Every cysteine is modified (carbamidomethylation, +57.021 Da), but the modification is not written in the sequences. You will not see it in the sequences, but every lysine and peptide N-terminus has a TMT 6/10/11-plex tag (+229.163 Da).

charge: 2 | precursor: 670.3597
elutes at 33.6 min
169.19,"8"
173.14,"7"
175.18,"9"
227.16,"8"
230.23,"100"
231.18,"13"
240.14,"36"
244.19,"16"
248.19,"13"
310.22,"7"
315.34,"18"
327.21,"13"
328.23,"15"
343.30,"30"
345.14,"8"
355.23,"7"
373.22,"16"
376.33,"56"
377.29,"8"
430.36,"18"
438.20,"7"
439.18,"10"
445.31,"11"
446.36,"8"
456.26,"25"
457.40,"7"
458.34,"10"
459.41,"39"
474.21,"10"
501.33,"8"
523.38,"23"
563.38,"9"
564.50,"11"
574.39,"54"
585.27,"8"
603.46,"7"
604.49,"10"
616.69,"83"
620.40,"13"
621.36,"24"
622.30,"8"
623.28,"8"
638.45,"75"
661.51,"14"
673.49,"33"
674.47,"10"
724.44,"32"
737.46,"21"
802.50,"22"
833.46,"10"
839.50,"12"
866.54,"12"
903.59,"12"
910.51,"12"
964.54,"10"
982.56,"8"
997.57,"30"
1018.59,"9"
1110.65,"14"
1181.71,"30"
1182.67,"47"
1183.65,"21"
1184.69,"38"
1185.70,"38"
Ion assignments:
* 315.34 = a1
* 343.30 = b1
* 376.33 = y1
* 377.29 = y1+i
* 430.36 = b2
* 501.33 = b3
* 564.50 = y3
* 661.51 = parent-H2O(2+)
* 724.44 = y4
* 833.46 = b6
* 839.50 = y5
* 910.51 = y6
* 964.54 = b7
* 997.57 = y7
Peptide call: LSADCGMK (confidence 99%)
PTMs: only the fixed ones
Elemental formula: C50[13C]8H100N12[15N]2O17S2
Share of listed intensity explained: 20%
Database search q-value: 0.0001
Neutral mass: 1338.705 Da
Residues the ladder does not order: none

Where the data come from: The sample was taken from Homo sapiens. The enzyme used for digestion was trypsin. Setup: Orbitrap Fusion, HCD. Fragment tolerance: 0.5 m/z.